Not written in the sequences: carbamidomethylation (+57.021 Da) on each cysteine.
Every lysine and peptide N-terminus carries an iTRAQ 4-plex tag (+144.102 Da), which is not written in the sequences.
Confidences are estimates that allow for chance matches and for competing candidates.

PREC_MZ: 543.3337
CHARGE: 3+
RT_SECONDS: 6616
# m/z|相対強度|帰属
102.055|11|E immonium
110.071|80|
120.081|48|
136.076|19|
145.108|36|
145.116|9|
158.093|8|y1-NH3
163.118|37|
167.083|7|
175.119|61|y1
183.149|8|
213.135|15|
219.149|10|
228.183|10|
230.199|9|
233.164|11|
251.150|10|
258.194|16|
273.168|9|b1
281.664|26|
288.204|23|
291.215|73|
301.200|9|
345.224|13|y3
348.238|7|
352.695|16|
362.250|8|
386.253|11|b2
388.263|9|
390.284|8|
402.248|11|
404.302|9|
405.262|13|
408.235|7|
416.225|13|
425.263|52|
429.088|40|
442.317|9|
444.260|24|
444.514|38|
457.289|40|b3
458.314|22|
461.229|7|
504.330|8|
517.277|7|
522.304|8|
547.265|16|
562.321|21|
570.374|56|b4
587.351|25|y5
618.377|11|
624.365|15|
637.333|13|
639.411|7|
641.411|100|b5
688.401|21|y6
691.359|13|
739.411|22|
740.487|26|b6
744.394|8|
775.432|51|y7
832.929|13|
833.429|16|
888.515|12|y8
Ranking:
  QIALAVLSTELAVR (prob. 0.99)
Formula: C70[13C]3H130N19[15N]O21; Calculated monoisotopic mass: 1626.9790 Da; Share of listed intensity explained: 32%; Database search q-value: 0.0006; From protein: Multifunctional protein CAD (CAD, P27708); Organism: Homo sapiens; Order not fixed by the main ion series: E10-L11, A12-V13

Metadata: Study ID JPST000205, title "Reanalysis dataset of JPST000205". The sample was sourced from Homo sapiens. Sample conditions: strain: HCT116; material: cells; health: colorectal cancer; itraq mix: metastatic clone (116, 117) vs non-metastatic parent clone (114, 115). The enzyme used for digestion was trypsin. Instrument = LTQ Orbitrap Velos.